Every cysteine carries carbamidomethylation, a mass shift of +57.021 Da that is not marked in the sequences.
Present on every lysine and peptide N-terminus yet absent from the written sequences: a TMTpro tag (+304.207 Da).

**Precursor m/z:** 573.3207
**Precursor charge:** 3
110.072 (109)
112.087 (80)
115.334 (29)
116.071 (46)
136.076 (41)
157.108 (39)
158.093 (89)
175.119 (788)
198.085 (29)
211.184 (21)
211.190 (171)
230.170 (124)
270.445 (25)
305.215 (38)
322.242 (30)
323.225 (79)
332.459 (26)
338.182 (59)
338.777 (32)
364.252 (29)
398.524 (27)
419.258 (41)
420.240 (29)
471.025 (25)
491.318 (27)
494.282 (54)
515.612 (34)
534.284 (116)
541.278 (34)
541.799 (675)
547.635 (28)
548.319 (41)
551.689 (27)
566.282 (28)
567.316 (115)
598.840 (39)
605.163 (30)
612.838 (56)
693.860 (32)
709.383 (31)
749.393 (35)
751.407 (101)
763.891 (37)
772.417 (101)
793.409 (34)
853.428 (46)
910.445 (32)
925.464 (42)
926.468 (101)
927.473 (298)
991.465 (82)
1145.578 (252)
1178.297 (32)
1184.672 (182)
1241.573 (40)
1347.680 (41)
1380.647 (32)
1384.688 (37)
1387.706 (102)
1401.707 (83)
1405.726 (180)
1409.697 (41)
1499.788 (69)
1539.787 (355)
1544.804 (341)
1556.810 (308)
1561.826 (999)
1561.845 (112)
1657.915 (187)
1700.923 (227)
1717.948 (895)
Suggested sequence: NDKEEYRR
Estimated probability: 98%
Modified residues: only the fixed ones
Calculated monoisotopic mass: 1716.9404 Da
Precursor mass error: -0.1 ppm
Matched intensity: 30%
Cleavages seen: 5 of 7
From protein: Protein angel homolog 1 (ANGEL1, A0A9F2R8G5)
Protein positions: 606-613
Species: Python bivittatus
Neutral mass: 1716.940 Da
What each peak is:
175.119	y1
494.282	y3
1184.672	y6
419.258	b1
534.284	b2
548.319	b4^2
612.838	b5^2
772.417	b7^2
157.108	y1-H2O
158.093	y1-NH3
567.316	precursor-H2O^3
1717.948	precursor
112.087	immonium R-NH3
136.076	immonium Y
305.215	whole tag

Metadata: Sample organism: Python bivittatus. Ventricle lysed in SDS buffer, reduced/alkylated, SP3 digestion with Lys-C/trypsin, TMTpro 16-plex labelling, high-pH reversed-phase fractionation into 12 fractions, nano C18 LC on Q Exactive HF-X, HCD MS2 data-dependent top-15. Conditions of this sample: material: heart ventricle tissue; mixed: pooled feeding timepoints (TMT multiplex). Proteins were proteolysed with trypsin. Note that the instrument was Q Exactive HF-X. Where isotope peaks gave a fragment's charge, it was converted to its singly charged m/z.